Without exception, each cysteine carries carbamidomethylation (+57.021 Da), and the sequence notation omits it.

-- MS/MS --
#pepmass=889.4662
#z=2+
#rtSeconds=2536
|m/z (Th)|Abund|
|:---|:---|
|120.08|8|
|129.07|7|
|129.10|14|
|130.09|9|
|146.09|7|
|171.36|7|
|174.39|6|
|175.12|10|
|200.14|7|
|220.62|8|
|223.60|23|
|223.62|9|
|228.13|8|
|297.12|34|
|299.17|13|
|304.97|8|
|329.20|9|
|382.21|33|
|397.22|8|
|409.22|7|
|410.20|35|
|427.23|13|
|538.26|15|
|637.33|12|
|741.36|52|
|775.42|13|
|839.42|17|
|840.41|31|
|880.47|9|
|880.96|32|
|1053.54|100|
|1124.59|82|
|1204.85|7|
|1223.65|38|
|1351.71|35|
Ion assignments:
- 200.14: QV-CO internal
- 228.13: QV internal
- 297.12: b3-NH3+
- 299.17: QGL internal
- 409.22: b4-H2O+
- 410.20: b4-NH3+
- 427.23: b4+
- 538.26: b5-NH3+
- 637.33: b6-NH3+
- 741.36: y6+
- 880.47: p-H2O++
- 880.96: p-NH3++
- 1053.54: y9+
- 1124.59: y10+
- 1223.65: y11+
- 1351.71: y12+
Potential peptides:
#1 QQGLQVAPSKPGPWRE (confidence 90%)
Monoisotopic mass: 1776.9271 Da
Error: -5.2 ppm
Bond coverage: 5 of 15
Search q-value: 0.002
Residues whose order the peaks leave open: Q1-L4, P8-K10, P11-E16

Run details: Origin (species): Mus musculus. Sample conditions: material: male germ cells; fraction: fraction 4. Protein cleavage by trypsin. Spectra were recorded on Q Exactive HF using HCD fragmentation.